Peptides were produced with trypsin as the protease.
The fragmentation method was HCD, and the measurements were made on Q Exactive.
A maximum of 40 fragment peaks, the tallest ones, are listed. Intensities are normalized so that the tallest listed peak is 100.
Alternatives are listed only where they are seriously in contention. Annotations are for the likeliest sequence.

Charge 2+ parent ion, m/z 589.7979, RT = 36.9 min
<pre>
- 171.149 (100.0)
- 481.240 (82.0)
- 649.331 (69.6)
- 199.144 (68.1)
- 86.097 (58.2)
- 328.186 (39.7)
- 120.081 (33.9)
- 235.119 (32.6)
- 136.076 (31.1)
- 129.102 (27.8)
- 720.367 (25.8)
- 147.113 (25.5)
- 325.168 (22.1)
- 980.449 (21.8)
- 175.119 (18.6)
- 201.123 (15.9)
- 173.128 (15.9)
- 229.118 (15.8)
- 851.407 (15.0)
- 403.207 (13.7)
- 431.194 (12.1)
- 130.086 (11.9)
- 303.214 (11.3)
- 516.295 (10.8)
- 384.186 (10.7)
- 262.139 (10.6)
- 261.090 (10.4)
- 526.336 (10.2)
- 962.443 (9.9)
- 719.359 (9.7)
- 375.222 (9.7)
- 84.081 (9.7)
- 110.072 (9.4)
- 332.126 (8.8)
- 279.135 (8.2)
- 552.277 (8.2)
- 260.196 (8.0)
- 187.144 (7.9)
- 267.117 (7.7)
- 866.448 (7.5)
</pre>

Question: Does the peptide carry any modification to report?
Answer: No, nothing to report.

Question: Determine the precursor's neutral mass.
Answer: It is 1177.581 Da, since (m/z − 1.00728) × 2 gives that value.

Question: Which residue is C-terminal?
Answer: D (aspartate).

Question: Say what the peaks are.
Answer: 384.186 y3 +HLD; 481.240 y4 +P; 552.277 y5 +A; 649.331 y6 +P; 325.168 y6 2+; 720.367 y7 +A; 851.407 y8 +M; 980.449 y9 +E; 199.144 b2 +VV; 328.186 b3 +E; 229.118 y2-H2O; 962.443 y9-H2O; 171.149 a2; 235.119 internal PH; 261.090 internal EM; 332.126 internal EMA; 403.207 internal PAPH; 431.194 internal VEMA; 516.295 internal PAPHL; 86.097 Imm-L/I; 110.072 Imm-H

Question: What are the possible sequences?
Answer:
* VVEMAPAPHLD [99%]

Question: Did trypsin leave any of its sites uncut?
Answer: It has none.

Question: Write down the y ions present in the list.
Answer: y3, y4, y5, y6, y7, y8 and y9.

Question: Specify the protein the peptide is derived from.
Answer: Pyruvate carboxylase (PSYICH_LOCUS11609, A0A9P0CYZ9), residues 268 to 278.